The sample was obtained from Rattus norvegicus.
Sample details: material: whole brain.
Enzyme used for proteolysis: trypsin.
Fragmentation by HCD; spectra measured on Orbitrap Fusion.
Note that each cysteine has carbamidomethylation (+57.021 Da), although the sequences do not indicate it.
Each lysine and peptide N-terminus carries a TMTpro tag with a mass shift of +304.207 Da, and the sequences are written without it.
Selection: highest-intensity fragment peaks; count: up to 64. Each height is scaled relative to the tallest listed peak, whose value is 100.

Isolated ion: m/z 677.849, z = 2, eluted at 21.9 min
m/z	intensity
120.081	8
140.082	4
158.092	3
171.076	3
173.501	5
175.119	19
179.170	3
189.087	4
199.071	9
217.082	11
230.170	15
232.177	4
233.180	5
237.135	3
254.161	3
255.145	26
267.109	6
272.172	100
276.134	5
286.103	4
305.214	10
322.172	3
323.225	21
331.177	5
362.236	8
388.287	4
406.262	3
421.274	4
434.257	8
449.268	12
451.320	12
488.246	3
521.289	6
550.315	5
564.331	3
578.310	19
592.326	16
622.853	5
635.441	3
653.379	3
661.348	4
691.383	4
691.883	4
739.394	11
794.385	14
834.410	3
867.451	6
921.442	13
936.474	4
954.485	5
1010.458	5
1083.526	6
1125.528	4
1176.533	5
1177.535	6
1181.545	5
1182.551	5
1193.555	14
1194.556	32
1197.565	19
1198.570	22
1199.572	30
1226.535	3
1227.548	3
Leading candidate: ESAFQSEPR
Probability correct: 0.99
Molecular formula: C52[13C]7H92N14[15N]2O20
Monoisotopic mass: 1353.6849 Da
Cleavages seen: 8 of 8
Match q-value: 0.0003
Neutral mass: 1353.683 Da
Order taken from the database: none
Labelled peaks:
120.081	8	immonium F
140.082	4	unknown
158.092	3	y1-17
171.076	3	unknown
173.501	5	unknown
175.119	19	y1
179.170	3	unknown
189.087	4	unknown
199.071	9	unknown
217.082	11	unknown
230.170	15	unknown
232.177	4	unknown
233.180	5	unknown
237.135	3	unknown
254.161	3	y2-18
255.145	26	y2-17
267.109	6	unknown
272.172	100	y2
276.134	5	unknown
286.103	4	unknown
305.214	10	cleaved tag
322.172	3	unknown
323.225	21	unknown
331.177	5	unknown
362.236	8	unknown
388.287	4	unknown
406.262	3	a1
421.274	4	unknown
434.257	8	b1
449.268	12	unknown
451.320	12	unknown
488.246	3	y4
521.289	6	b2
550.315	5	unknown
564.331	3	a3
578.310	19	unknown
592.326	16	b3
622.853	5	unknown
635.441	3	unknown
653.379	3	unknown
661.348	4	unknown
691.383	4	unknown
691.883	4	unknown
739.394	11	b4
794.385	14	unknown
834.410	3	y7
867.451	6	b5
921.442	13	y8
936.474	4	b6-18
954.485	5	b6
1010.458	5	unknown
1083.526	6	b7
1125.528	4	unknown
1176.533	5	unknown
1177.535	6	unknown
1181.545	5	unknown
1182.551	5	unknown
1193.555	14	unknown
1194.556	32	unknown
1197.565	19	unknown
1198.570	22	unknown
1199.572	30	unknown
1226.535	3	unknown
1227.548	3	unknown